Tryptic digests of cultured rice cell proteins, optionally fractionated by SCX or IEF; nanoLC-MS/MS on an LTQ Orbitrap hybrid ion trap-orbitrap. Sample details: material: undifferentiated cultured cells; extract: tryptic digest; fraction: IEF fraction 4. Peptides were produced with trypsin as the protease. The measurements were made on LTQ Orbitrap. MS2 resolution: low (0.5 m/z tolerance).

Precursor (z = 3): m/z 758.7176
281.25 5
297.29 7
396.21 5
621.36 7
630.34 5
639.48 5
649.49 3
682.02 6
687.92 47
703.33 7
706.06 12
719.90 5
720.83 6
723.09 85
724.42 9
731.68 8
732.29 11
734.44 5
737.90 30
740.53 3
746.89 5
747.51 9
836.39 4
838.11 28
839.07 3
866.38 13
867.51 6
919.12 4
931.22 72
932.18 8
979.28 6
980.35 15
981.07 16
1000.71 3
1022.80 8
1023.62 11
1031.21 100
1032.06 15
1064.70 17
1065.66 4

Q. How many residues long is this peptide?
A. 19 residues long.

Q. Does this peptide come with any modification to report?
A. No.

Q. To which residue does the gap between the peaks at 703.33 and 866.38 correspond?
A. The residue mass of tyrosine (Y) is 163.06, which matches the gap of 163.05.

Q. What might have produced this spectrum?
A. NVTVWHVDTATALYQHYQK
Conf.: 0.99
Next best: n/a

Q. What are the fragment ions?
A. 703.33 -> y5; 866.38 -> y6; 979.28 -> y7; 719.90 -> y12++; 838.11 -> y14++; 931.22 -> y15++; 980.35 -> y16++; 1031.21 -> y17++; 687.92 -> y17+++; 720.83 -> y18+++; 836.39 -> b7; 919.12 -> b16++; 1000.71 -> b17++; 1064.70 -> b18++; 396.21 -> b4-H2O; 639.48 -> b12-H2O++; 867.51 -> y6 M+1